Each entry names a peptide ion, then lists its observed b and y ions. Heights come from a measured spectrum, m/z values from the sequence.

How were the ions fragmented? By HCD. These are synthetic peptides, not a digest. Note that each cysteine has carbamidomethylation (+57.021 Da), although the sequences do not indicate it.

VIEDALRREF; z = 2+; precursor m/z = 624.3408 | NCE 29
213.160; 0.24 (b2)
396.230; 1.00 (y6(2+))
451.230; 0.06 (y3)
453.743; 0.31 (y7(2+))
457.229; 0.03 (b4)
477.280; 0.10 (b8(2+))
518.265; 0.05 (y8(2+))
541.801; 0.25 (b9(2+))
574.807; 0.08 (y9(2+))
797.452; 0.04 (b7)
1035.522; 0.05 (y8)

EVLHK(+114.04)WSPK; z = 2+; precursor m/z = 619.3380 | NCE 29
147.113; 0.15 (y1)
229.118; 0.48 (b2)
244.166; 1.00 (y2)
331.198; 0.43 (y3)
342.202; 0.05 (b3)
380.211; 0.07 (y5(2+))
448.741; 0.93 (y6(2+))
479.261; 0.22 (b4)
497.759; 0.02 (b7(2+))
505.283; 1.00 (y7(2+))
517.277; 0.42 (y4)
546.285; 0.04 (b8(2+))
554.817; 0.16 (y8(2+))
721.399; 0.19 (b5)
759.415; 0.76 (y5)
896.474; 0.78 (y6)
907.478; 0.18 (b6)
994.510; 0.34 (b7)
1009.558; 0.41 (y7)
1091.563; 0.03 (b8)

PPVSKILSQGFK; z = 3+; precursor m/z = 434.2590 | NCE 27
147.113; 0.09 (y1)
195.113; 0.01 (b2)
255.158; 0.01 (b5(2+))
294.181; 0.07 (y2)
311.700; 0.10 (b6(2+))
340.192; 0.04 (y6(2+))
351.203; 0.10 (y3)
368.242; 0.07 (b7(2+))
381.213; 0.04 (b4)
396.734; 0.01 (y7(2+))
460.782; 0.02 (y8(2+))
479.261; 0.06 (y4)
504.298; 0.15 (y9(2+))
509.308; 0.30 (b5)
553.832; 0.12 (y10(2+))
566.293; 0.47 (y5)
577.832; 0.02 (b11(2+))
602.358; 1.00 (y11(2+))
622.392; 0.05 (b6)
679.377; 0.43 (y6)
792.461; 0.12 (y7)
920.556; 0.03 (y8)
1007.588; 0.14 (y9)
1106.657; 0.01 (y10)

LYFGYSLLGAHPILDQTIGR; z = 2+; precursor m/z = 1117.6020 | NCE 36
175.119; 0.08 (y1)
277.155; 0.18 (b2)
345.224; 0.06 (y3)
446.272; 0.12 (y4)
481.245; 0.12 (b4)
575.322; 0.14 (y10(2+))
689.358; 0.08 (y6)
802.442; 0.14 (y7)
877.483; 0.06 (y16(2+))
915.526; 0.07 (y8)
1012.579; 1.00 (y9)
1149.637; 0.31 (y10)
1220.675; 0.10 (y11)
1277.696; 0.50 (y12)
1390.780; 0.24 (y13)
1590.896; 0.13 (y15)
1810.981; 0.07 (y17)

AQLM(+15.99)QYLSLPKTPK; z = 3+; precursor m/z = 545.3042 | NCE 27
147.113; 0.13 (y1)
200.103; 0.62 (b2)
244.166; 0.13 (y2)
285.684; 0.07 (y5(2+))
313.187; 0.07 (b3)
342.226; 0.02 (y6(2+))
345.213; 0.04 (y3)
385.742; 0.04 (y7(2+))
442.284; 0.02 (y8(2+))
523.816; 0.05 (y9(2+))
570.361; 0.38 (y5)
587.845; 0.11 (y10(2+))
645.350; 0.04 (b11(2+))
661.363; 0.33 (y11(2+))
683.445; 0.05 (y6)
695.874; 0.04 (b12(2+))
717.905; 1.00 (y12(2+))
751.344; 0.07 (b6)
770.477; 0.24 (y7)
864.428; 0.02 (b7)
883.561; 0.11 (y8)
1174.683; 0.05 (y10)

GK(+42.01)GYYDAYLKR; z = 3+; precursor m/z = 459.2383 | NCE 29
175.119; 0.24 (y1)
228.134; 0.40 (b2)
285.156; 0.12 (b3)
290.184; 0.10 (y4(2+))
303.214; 0.15 (y2)
325.703; 0.26 (y5(2+))
383.216; 0.09 (y6(2+))
416.298; 0.31 (y3)
464.748; 0.57 (y7(2+))
546.280; 0.17 (y8(2+))
574.790; 1.00 (y9(2+))
579.361; 0.39 (y4)
650.398; 0.49 (y5)
765.425; 0.78 (y6)
928.489; 0.61 (y7)

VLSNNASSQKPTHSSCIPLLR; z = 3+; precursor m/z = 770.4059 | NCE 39
175.119; 0.29 (y1)
213.160; 0.26 (b2)
288.203; 0.04 (y2)
300.192; 0.04 (b3)
401.287; 0.02 (y3)
498.340; 0.47 (y4)
528.278; 0.02 (b5)
541.792; 0.11 (y9(2+))
592.316; 0.02 (y10(2+))
599.315; 0.02 (b6)
611.424; 0.08 (y5)
640.843; 0.10 (y11(2+))
704.890; 0.07 (y12(2+))
771.455; 0.10 (y6)
812.435; 0.04 (y14(2+))
855.951; 0.06 (y15(2+))
858.487; 0.25 (y7)
891.470; 0.03 (y16(2+))
945.519; 0.49 (y8)
948.491; 0.03 (y17(2+))
1005.513; 0.01 (y18(2+))
1011.507; 0.01 (b19(2+))
1049.029; 0.02 (y19(2+))
1082.578; 0.16 (y9)
1183.625; 0.12 (y10)
1280.678; 1.00 (y11)
1408.773; 0.08 (y12)
1536.832; 0.02 (y13)
1623.864; 0.02 (y14)
1710.896; 0.01 (y15)

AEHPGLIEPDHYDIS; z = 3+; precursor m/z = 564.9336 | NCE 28
106.050; 0.35 (y1)
110.071; 0.06 (imm H)
219.134; 0.03 (y2)
338.146; 0.23 (b3)
359.698; 0.03 (b7(2+))
423.685; 0.06 (y7(2+))
424.219; 0.03 (b8(2+))
492.220; 0.02 (b5)
598.788; 0.06 (b11(2+))
605.304; 0.25 (b6)
634.283; 0.01 (y5)
680.320; 0.04 (b12(2+))
718.388; 0.19 (b7)
737.833; 1.00 (b13(2+))
794.376; 0.18 (b14(2+))
846.363; 0.16 (y7)
847.431; 0.10 (b8)
975.405; 0.02 (y8)
1059.510; 0.01 (b10)

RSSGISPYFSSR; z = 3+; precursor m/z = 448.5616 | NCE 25
175.119; 0.04 (y1)
248.629; 0.05 (y4(2+))
262.151; 0.04 (y2)
294.659; 0.21 (b6(2+))
330.161; 0.01 (y5(2+))
331.172; 0.01 (b3)
343.185; 0.07 (b7(2+))
349.183; 0.27 (y3)
378.687; 1.00 (y6(2+))
388.194; 0.25 (b4)
422.203; 0.18 (y7(2+))
496.251; 0.91 (y4)
498.251; 0.03 (b9(2+))
501.278; 0.75 (b5)
588.310; 0.94 (b6)
659.315; 0.48 (y5)
756.367; 0.61 (y6)
843.400; 0.06 (y7)
848.426; 0.12 (b8)

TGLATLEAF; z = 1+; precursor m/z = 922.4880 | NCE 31
166.086; 0.22 (y1)
237.123; 0.27 (y2)
272.160; 1.00 (b3)
343.198; 0.87 (b4)
444.245; 0.60 (b5)
557.329; 0.32 (b6)
686.372; 0.37 (b7)